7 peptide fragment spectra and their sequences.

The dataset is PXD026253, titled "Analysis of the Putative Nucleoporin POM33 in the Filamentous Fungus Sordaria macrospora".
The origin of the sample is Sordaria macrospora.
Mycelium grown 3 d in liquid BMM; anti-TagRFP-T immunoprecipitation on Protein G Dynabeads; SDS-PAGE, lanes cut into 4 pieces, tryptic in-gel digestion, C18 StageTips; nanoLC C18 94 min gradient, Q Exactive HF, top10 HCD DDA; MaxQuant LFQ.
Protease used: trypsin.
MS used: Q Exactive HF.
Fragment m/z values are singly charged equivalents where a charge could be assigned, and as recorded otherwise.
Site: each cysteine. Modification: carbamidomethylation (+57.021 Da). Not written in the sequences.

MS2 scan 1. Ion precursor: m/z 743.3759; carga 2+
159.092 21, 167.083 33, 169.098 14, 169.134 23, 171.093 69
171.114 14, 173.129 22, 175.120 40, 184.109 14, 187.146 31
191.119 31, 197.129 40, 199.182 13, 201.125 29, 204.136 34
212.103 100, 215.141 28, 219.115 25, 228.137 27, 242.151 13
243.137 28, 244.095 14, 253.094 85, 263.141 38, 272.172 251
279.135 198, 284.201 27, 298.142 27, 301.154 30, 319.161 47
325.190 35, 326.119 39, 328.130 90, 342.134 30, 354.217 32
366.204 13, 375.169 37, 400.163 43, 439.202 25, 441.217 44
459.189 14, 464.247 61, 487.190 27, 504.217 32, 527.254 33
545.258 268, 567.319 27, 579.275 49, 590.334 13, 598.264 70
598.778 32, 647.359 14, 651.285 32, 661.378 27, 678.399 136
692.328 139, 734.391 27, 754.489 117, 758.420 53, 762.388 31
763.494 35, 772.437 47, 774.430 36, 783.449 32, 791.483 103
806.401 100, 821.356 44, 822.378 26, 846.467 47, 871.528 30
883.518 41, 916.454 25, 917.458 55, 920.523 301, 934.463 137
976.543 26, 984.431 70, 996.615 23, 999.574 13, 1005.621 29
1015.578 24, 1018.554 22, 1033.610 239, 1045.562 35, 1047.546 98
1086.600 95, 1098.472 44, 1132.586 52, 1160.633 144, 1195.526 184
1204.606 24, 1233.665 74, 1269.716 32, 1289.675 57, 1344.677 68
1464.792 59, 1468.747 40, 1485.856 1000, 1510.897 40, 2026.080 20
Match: DHFSNILNEIAGR (prob. 90%)
Peak assignments:
* 175.120 = y1
* 253.094 = b2
* 400.163 = b3
* 487.190 = b4
* 772.437 = y7
* 999.574 = y9
* 1086.600 = y10
* 1233.665 = y11

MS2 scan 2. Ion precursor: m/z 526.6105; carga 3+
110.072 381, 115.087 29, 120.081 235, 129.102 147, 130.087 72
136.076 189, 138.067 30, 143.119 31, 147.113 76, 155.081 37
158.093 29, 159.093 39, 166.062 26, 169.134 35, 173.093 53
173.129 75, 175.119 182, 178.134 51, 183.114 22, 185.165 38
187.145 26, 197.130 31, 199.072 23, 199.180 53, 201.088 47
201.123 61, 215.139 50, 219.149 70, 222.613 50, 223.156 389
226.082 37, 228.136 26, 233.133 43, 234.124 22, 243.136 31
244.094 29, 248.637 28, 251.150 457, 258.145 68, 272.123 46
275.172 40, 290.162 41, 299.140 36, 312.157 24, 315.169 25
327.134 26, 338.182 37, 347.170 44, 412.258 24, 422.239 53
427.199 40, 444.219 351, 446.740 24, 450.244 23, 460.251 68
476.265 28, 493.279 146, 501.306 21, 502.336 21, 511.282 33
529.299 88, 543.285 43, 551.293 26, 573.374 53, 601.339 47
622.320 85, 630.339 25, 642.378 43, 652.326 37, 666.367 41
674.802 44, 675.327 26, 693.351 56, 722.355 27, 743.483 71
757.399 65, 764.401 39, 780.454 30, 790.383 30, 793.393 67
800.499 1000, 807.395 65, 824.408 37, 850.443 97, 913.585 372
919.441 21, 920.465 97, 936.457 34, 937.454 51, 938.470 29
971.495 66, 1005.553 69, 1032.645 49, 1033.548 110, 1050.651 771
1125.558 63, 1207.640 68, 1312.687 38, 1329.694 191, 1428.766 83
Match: AKDTLIENAEAFQK (prob. 90%)
Peak assignments:
* 120.081 = imm(F)
* 129.102 = y1-H2O
* 130.087 = y1-NH3
* 147.113 = y1
* 183.114 = b2-NH3
* 258.145 = y2-NH3
* 275.172 = y2
* 315.169 = b3
* 338.182 = y6-H2O++
* 422.239 = y3
* 493.279 = y4
* 501.306 = a5
* 511.282 = b5-H2O
* 529.299 = b5
* 543.285 = b10++
* 622.320 = y5
* 642.378 = b6
* 652.326 = b12++
* 693.351 = y6
* 790.383 = y7-NH3
* 807.395 = y7
* 936.457 = y8

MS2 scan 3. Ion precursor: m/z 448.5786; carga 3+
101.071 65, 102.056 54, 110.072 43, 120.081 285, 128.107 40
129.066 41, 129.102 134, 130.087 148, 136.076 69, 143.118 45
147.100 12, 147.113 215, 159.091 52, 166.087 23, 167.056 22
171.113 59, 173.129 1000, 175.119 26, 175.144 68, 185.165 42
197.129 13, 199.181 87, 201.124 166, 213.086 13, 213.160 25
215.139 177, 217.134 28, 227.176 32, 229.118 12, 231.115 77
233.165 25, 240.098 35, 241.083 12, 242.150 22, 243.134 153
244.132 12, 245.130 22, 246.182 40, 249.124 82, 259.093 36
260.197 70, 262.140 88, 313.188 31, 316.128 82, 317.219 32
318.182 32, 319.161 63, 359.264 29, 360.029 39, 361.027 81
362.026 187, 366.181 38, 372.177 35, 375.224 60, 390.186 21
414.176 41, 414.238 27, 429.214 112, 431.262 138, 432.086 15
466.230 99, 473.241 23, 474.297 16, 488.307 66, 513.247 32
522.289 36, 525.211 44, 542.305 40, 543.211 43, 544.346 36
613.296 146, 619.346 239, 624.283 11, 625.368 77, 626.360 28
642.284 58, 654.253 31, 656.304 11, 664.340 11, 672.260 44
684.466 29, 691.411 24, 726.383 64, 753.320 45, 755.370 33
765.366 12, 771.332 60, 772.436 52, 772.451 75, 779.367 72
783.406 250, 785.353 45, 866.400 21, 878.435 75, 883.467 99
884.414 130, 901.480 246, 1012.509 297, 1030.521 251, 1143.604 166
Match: SLIEEFHEVIK (prob. 99%)
Peak assignments:
* 102.056 = imm(E)
* 110.072 = imm(H)
* 120.081 = imm(F)
* 129.102 = y1-H2O
* 130.087 = y1-NH3
* 147.113 = y1
* 173.129 = a2
* 185.165 = internal VI-CO
* 199.181 = internal LI-CO
* 201.124 = b2
* 213.160 = internal VI
* 215.139 = internal IE-CO
* 227.176 = internal LI
* 229.118 = internal EV
* 241.083 = internal EE-H2O
* 243.134 = internal IE
* 259.093 = internal EE
* 260.197 = y2
* 313.188 = y5++
* 359.264 = y3
* 372.177 = internal IEE
* 414.176 = internal EFH
* 488.307 = y4
* 513.247 = internal FHEV
* 625.368 = y5
* 772.436 = y6
* 883.467 = y7-H2O
* 901.480 = y7
* 1012.509 = y8-H2O
* 1030.521 = y8
* 1143.604 = y9

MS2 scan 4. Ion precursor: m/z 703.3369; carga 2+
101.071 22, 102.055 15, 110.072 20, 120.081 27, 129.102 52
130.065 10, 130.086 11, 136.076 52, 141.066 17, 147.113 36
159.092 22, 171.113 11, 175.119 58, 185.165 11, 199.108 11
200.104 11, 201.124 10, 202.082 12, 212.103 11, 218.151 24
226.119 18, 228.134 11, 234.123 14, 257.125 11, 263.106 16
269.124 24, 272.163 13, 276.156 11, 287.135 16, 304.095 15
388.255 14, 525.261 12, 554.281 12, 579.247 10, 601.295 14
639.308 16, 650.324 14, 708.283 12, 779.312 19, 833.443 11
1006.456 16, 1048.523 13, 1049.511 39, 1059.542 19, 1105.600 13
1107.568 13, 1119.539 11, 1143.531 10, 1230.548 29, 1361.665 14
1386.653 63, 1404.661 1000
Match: GTQLNLAEGMDEK (prob. 90%)
Peak assignments:
* 101.071 = imm(Q)
* 102.055 = imm(E)
* 129.102 = y1-H2O
* 130.086 = y1-NH3
* 141.066 = b2-H2O
* 147.113 = y1
* 269.124 = b3-H2O
* 276.156 = y2
* 287.135 = b3
* 579.247 = y5
* 708.283 = y6
* 779.312 = y7
* 1006.456 = y9
* 1119.539 = y10
* 1230.548 = y11-NH3

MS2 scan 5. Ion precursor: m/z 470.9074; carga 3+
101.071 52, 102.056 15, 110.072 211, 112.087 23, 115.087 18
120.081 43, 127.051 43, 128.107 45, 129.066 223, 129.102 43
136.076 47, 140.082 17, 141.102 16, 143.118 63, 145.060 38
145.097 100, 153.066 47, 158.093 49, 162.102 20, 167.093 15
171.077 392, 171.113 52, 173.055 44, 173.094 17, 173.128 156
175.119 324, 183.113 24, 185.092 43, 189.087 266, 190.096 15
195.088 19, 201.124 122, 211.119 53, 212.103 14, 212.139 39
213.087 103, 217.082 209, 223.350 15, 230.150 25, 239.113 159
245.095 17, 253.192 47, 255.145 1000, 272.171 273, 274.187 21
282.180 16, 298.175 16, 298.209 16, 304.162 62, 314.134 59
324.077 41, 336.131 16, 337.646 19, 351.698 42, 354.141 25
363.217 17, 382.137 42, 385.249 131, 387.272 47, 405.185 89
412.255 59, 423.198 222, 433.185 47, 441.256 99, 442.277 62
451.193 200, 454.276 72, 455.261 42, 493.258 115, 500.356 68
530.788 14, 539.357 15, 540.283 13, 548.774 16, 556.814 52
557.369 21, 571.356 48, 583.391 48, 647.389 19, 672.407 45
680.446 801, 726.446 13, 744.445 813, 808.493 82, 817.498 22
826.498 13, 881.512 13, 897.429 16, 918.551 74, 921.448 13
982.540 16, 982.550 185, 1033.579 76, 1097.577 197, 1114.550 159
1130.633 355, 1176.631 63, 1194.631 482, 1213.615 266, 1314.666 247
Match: TDPDTHPM(+15.99)LLVR (prob. 99%)
Peak assignments:
* 110.072 = imm(H)
* 112.087 = imm(R-NH3)
* 158.093 = y1-NH3
* 175.119 = y1
* 189.087 = a2
* 217.082 = b2
* 274.187 = y2
* 314.134 = b3
* 336.131 = internal DTH-H2O
* 354.141 = internal DTH
* 387.272 = y3
* 441.256 = y7++
* 451.193 = internal PDTH
* 500.356 = y4
* 540.283 = y9-H2O++
* 583.391 = y5-CH4SO
* 647.389 = y5
* 680.446 = y6-CH4SO
* 744.445 = y6
* 918.551 = y8-CH4SO
* 982.550 = y8
* 1033.579 = y9-CH4SO
* 1097.577 = y9
* 1130.633 = y10-CH4SO
* 1194.631 = y10

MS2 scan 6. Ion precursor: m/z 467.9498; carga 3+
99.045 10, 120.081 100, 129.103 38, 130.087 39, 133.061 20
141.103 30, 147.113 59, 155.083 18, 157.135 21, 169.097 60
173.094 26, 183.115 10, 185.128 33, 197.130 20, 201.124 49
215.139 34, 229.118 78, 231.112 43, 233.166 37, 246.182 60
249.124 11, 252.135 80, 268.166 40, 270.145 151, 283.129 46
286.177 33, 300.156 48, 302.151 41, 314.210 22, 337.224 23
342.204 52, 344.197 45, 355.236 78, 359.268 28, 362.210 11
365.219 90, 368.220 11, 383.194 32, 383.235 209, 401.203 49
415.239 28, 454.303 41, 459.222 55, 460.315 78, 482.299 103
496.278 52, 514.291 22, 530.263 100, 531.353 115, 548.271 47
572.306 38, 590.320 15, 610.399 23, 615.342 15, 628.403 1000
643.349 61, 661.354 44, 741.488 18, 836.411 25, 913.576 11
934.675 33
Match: LDLFTALPATLVK (prob. 99%)
Peak assignments:
* 120.081 = imm(F)
* 129.103 = y1-H2O
* 130.087 = y1-NH3
* 141.103 = internal PA-CO
* 147.113 = y1
* 155.083 = internal TA-H2O
* 157.135 = internal AL-CO
* 169.097 = internal PA
* 173.094 = internal TA
* 185.128 = internal AL
* 197.130 = internal TL-H2O
* 201.124 = a2
* 215.139 = internal TL
* 229.118 = b2
* 231.112 = internal FT-H2O
* 246.182 = y2
* 249.124 = internal FT
* 252.135 = internal PAT-H2O
* 268.166 = internal TAL-H2O
* 270.145 = internal PAT
* 286.177 = internal TAL
* 314.210 = a3
* 342.204 = b3
* 344.197 = internal LFT-H2O
* 359.268 = y3
* 362.210 = internal LFT
* 460.315 = y4
* 482.299 = internal PATLV
* 531.353 = y5
* 572.306 = b5-H2O
* 590.320 = b5
* 610.399 = y6-H2O
* 628.403 = y6
* 643.349 = b6-H2O
* 661.354 = b6
* 741.488 = y7
* 913.576 = y9

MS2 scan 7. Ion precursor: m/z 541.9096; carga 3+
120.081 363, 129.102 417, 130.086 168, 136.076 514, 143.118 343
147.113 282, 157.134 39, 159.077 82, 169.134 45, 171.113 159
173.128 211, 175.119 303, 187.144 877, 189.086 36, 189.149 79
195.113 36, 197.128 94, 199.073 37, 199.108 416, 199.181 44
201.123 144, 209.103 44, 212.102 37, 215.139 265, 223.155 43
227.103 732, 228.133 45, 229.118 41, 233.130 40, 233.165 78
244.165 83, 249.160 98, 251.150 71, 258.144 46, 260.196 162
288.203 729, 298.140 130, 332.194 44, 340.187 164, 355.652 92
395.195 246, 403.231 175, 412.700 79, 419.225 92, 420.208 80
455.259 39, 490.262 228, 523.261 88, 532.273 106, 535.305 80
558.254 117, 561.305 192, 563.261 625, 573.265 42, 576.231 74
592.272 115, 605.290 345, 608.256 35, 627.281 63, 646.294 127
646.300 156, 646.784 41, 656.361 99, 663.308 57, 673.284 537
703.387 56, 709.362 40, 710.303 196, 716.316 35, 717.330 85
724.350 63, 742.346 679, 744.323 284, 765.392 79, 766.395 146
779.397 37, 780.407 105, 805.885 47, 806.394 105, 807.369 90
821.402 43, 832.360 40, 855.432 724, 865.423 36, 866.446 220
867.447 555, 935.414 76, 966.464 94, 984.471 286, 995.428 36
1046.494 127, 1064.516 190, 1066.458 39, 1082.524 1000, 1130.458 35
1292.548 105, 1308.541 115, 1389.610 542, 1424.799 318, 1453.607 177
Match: AVPPEAYDAM(+15.99)CDLR (prob. 99%)
Peak assignments:
* 136.076 = imm(Y)
* 143.118 = a2
* 171.113 = b2
* 175.119 = y1
* 288.203 = y2
* 355.652 = y5++
* 403.231 = y3
* 563.261 = y4
* 646.300 = y5-CH4SO
* 717.330 = y6-CH4SO
* 832.360 = y7-CH4SO
* 995.428 = y8-CH4SO
* 1066.458 = y9-CH4SO
* 1130.458 = y9
* 1389.610 = y12-CH4SO
* 1453.607 = y12